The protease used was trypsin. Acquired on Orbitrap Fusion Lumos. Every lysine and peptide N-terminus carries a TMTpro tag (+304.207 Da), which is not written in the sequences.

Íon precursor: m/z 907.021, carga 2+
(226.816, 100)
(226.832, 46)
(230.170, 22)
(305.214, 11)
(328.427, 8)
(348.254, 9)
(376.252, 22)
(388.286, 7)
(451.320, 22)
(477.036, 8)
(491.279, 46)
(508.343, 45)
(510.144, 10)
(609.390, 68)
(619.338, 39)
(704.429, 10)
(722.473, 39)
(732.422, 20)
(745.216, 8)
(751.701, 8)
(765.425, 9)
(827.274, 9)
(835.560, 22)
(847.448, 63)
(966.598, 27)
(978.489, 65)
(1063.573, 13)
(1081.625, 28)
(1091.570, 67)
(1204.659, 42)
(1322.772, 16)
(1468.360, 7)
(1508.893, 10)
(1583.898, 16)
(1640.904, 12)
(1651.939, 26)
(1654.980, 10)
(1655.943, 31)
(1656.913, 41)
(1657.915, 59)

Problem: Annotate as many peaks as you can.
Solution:
m/z 451.320: y1 +K
m/z 508.343: y2 +G
m/z 609.390: y3 +T
m/z 722.473: y4 +I
m/z 835.560: y5 +L
m/z 966.598: y6 +M
m/z 1081.625: y7 +D
m/z 1322.772: y9 +QI
m/z 376.252: b1 +A
m/z 491.279: b2 +D
m/z 619.338: b3 +Q
m/z 732.422: b4 +I
m/z 847.448: b5 +D
m/z 978.489: b6 +M
m/z 1091.570: b7 +L
m/z 1204.659: b8 +I
m/z 348.254: a1
m/z 704.429: a4
m/z 1063.573: a7
m/z 305.214: tag ion

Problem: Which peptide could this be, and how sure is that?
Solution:
#1 ADQIDMLITGK - 0.99

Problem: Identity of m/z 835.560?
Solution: m/z 835.560 is y5: the last 5 residues (LITGK), charge 1+.

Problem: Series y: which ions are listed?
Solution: y1, y2, y3, y4, y5, y6, y7 and y9.

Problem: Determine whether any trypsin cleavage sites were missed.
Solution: There are none.

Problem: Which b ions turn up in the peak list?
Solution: b1, b2, b3, b4, b5, b6, b7 and b8.